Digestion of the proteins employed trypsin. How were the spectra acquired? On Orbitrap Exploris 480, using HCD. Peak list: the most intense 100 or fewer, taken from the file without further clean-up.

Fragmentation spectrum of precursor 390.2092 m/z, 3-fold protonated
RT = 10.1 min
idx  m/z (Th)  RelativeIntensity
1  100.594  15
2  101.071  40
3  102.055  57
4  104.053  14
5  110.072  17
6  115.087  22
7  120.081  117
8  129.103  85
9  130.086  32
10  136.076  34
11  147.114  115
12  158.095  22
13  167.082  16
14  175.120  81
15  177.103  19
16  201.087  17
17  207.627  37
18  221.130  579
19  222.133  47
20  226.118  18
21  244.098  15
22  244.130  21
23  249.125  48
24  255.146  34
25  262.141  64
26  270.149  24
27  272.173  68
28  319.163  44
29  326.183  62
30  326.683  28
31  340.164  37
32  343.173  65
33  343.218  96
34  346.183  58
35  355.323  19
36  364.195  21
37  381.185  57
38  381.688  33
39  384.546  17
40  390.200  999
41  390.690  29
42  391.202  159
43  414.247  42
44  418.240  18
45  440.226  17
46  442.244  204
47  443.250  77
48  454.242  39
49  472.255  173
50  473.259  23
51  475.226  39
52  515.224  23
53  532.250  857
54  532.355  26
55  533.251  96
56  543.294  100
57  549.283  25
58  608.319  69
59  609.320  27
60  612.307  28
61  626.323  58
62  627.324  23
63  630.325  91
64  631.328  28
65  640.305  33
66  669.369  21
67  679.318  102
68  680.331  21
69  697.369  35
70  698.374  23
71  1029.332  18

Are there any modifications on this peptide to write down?
The answer is no.

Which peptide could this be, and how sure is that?
ARDVPSAEAPR
P(correct): 0.99

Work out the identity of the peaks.
imm(E) 102.06 | y(1)-NH3 158.10 | y(1) 175.12 | y(2)-NH3 255.15 | b(5)++ 270.15 | y(2) 272.17 | y(3)-NH3 326.18 | b(3) 343.17 | y(7)++ 364.20 | a(4) 414.25 | b(9)-H2O++ 440.23 | b(4) 442.24 | b(4) iso1 443.25 | y(4)-H2O 454.24 | y(4) 472.26 | y(4) iso1 473.26 | y(5) 543.29 | y(10)++ 549.28 | b(6)-H2O 608.32 | b(6)-H2O iso1 609.32 | y(6)-H2O 612.31 | b(6) 626.32 | b(6) iso1 627.32 | y(6) 630.33 | y(6) iso1 631.33 | a(7) 669.37 | b(7)-NH3 680.33 | b(7) 697.37 | b(7) iso1 698.37

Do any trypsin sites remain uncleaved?
The peptide has 1, after R2.

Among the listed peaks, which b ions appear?
b3, b4, b5, b6 and b7.

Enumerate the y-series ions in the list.
y1, y2, y4, y5, y6, y7 and y10.

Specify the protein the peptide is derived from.
histidine kinase (C3Y92_07685, A0A4P6HJS1, Solidesulfovibrio carbinolicus), residues 2 to 12.